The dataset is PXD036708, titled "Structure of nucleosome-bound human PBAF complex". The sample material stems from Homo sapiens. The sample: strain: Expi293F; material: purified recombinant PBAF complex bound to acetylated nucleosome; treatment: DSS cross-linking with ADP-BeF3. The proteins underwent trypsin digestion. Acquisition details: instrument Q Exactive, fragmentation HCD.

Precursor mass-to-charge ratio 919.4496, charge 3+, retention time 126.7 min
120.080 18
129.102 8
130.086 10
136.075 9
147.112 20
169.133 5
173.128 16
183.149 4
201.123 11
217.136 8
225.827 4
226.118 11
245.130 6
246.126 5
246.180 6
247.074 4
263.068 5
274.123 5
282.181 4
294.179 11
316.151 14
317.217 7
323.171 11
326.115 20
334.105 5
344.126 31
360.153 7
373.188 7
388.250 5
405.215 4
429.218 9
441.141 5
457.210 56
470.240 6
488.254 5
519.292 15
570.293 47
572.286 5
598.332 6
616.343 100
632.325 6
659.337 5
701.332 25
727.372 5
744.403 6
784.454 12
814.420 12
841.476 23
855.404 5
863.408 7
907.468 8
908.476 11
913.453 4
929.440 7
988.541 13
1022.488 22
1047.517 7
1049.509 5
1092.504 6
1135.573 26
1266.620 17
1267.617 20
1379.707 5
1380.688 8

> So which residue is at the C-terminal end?
Lysine (K)

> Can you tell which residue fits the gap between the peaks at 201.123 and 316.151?
With a residue mass of 115.027, aspartate (D) matches the gap of 115.028.

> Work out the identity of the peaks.
y1 +K	147.112
y2 +V	246.180
y3 +A	317.217
y4 +A	388.250
y8	784.454
y9 +G	841.476
y10 +F	988.541
y11 +M(ox)	1135.573
y12++ +Q	632.325
y16++	863.408
y19++ +C(cam)LV	1049.509
b2 +SI	201.123
b3 +D	316.151
b6 +MLV	659.337
y1-H2O	129.102
y1-NH3	130.086
a2	173.128
parent-H2O+++	913.453
LVC(cam) internal	373.188
imm F	120.080

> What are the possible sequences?
1. SIDMLVC(cam)LVSM(ox)DIQM(ox)FGPDALAAVK (0.90)
2. SIDM(ox)LVC(cam)LVSMDIQM(ox)FGPDALAAVK (0.10)
Localization is not certain.

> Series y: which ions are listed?
y1, y2, y3, y4, y8, y9, y10, y11, y12, y16 and y19.

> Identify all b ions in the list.
b2, b3 and b6.